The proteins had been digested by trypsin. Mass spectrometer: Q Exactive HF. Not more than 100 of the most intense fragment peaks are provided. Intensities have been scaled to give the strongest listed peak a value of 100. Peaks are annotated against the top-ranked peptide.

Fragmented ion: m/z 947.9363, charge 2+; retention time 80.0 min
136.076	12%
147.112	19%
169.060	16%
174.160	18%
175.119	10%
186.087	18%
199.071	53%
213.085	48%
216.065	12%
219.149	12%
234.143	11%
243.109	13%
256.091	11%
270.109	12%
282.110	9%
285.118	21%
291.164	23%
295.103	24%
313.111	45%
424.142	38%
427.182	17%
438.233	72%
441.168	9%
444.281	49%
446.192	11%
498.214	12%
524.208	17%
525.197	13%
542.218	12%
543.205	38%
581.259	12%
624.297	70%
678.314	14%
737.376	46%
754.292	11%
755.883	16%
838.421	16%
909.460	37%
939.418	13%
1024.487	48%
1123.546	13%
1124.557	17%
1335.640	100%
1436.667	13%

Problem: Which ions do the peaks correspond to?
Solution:
- y1 +K, 147.112
- y2 +S, 234.143
- y3 +G, 291.164
- y4 +F, 438.233
- y6 +GE, 624.297
- y7 +L, 737.376
- y8 +T, 838.421
- y9 +A, 909.460
- y10 +D, 1024.487
- y11 +V, 1123.546
- y13 +PD, 1335.640
- y14 +T, 1436.667
- b2 +QG, 186.087
- b3 +G, 243.109
- b2-NH3, 169.060
- b4-NH3, 313.111
- b5-H2O, 441.168
- b6-H2O, 542.218
- b6-NH3, 543.205
- b8-H2O, 754.292
- parent-NH3²⁺, 939.418
- internal PD, 213.085
- internal PDVD, 427.182
- internal PDVDA, 498.214
- y11+i, 1124.557

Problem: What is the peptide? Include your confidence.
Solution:
1. QGGSETPDVDATLGEFGSK, confident, 99%

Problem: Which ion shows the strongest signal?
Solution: It is y13 at m/z 1335.640: the last 13 residues (PDVDATLGEFGSK), charge 1+.

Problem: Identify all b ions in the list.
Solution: b2 and b3.

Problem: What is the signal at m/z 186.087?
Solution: m/z 186.087 = b2; the first 2 residues (QG), charge 1+.